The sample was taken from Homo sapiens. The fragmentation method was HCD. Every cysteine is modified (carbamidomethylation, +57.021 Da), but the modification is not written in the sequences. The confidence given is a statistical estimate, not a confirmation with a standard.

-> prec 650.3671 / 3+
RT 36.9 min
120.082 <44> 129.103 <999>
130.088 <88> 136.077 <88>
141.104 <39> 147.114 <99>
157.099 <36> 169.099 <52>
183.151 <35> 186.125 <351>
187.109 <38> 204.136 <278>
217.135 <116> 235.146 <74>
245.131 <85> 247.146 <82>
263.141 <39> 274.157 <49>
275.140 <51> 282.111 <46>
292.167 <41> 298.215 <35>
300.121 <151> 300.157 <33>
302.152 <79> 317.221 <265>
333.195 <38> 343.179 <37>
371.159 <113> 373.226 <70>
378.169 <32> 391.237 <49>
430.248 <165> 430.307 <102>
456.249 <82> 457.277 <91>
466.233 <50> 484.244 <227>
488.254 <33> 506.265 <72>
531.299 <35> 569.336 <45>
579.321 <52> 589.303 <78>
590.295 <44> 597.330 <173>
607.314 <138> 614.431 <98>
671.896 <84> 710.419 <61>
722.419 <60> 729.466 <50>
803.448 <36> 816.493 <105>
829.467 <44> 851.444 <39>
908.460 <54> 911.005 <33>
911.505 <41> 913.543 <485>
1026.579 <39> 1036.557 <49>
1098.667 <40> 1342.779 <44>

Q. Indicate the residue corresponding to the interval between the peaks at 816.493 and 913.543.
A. Measured gap 97.050 versus residue mass 97.053: a match to proline (P).

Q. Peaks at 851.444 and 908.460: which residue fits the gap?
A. For a gap of 57.016, the match is glycine (G), with residue mass 57.021.

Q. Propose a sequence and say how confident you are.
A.
- KYVDTPFGKPSDALILGK (prob. 99%)

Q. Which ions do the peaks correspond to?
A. 120.082 is Imm-F, 129.103 is y1-H2O, 130.088 is y1-NH3, 136.077 is Imm-Y, 147.114 is y1, 186.125 is y2-H2O, 187.109 is y2-NH3, 204.136 is y2, 217.135 is internal-PF-CO, 235.146 is internal-YV-CO, 245.131 is internal-PF, 263.141 is internal-YV, 274.157 is b2-H2O, 275.140 is b2-NH3, 282.111 is internal-PSD-H2O, 292.167 is b2, 298.215 is internal-ALI, 300.121 is internal-PSD, 300.157 is internal-DAL, 302.152 is internal-PFG, 317.221 is y3, 333.195 is internal-FGK, 371.159 is internal-PSDA, 373.226 is b3-H2O, 378.169 is internal-YVD, 391.237 is b3, 430.248 is internal-PFGK, 430.307 is y4, 457.277 is y9^2, 484.244 is internal-PSDAL, 488.254 is b4-H2O, 506.265 is b4, 579.321 is a5, 589.303 is b5-H2O, 597.330 is internal-PSDALI, 607.314 is b5, 614.431 is y6, 671.896 is y13^2, 722.419 is y14^2, 816.493 is y8, 829.467 is y16^2, 851.444 is b7, 908.460 is b8, 911.005 is y17^2, 911.505 is y17^2 iso1, 913.543 is y9, 1036.557 is b9, 1098.667 is y11, 1342.779 is y13

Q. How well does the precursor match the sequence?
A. We calculate m/z 650.3629, so the error is +6.4 ppm.